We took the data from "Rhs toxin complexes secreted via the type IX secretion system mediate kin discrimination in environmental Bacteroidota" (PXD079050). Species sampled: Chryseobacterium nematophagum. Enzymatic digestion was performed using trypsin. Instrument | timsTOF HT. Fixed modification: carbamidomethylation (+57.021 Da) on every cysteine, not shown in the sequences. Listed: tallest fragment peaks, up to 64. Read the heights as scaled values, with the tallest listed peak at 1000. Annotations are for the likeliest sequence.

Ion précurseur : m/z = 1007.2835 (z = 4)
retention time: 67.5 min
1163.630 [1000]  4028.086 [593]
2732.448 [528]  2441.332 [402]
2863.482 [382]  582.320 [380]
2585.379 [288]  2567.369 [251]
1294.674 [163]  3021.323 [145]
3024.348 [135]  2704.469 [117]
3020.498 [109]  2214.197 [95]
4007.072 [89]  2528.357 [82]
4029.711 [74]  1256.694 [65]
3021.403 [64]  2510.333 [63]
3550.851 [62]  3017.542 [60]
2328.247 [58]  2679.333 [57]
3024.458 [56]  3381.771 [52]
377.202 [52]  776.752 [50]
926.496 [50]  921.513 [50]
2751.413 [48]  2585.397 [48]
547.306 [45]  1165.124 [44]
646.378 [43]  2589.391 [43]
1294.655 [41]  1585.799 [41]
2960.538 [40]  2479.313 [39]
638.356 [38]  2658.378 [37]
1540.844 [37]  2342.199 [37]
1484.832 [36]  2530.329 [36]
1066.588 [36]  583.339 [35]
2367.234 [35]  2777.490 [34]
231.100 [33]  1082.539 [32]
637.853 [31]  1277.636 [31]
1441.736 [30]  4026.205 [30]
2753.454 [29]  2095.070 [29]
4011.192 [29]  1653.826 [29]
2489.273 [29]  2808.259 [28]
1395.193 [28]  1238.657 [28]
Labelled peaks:
| m/z | ion |
|---|---|
| 377.202 | y3 |
| 547.306 | y5 |
| 646.378 | y6 |
| 1163.630 | y11 |
| 582.320 | y11 2+ |
| 1294.674 | y12 |
| 1441.736 | y13 |
| 1585.799 | y15 |
| 637.853 | b12 2+ |
| 1484.832 | b14 |
| 2214.197 | b21 |
| 2328.247 | b22 |
| 776.752 | b22 3+ |
| 2441.332 | b23 |
| 2528.357 | b24 |
| 2585.379 | b25 |
| 2732.448 | b26 |
| 2863.482 | b27 |
| 2960.538 | b28 |
| 3017.542 | b29 |
| 3550.851 | b34 |
| 1277.636 | y12-NH3 |
| 1256.694 | b12-H2O |
| 2510.333 | b24-H2O |
| 2567.369 | b25-H2O |
| 2704.469 | a26 |
| 638.356 | b12 2+ 13C |
Matches:
#1 IFDESGKLILSAPLGSNKTEINLSGFMPGSYIVAVETK | fairly high, 90%
Mods: none; Formula: C182H293N43O57S; Calculated mass: 4025.1071 Da; Bonds covered: 15 of 37; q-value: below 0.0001; Precursor neutral mass: 4025.105 Da; Residues the ladder does not order: I1-A12, P13-L14, G15-I21, S30-I32, E36-K38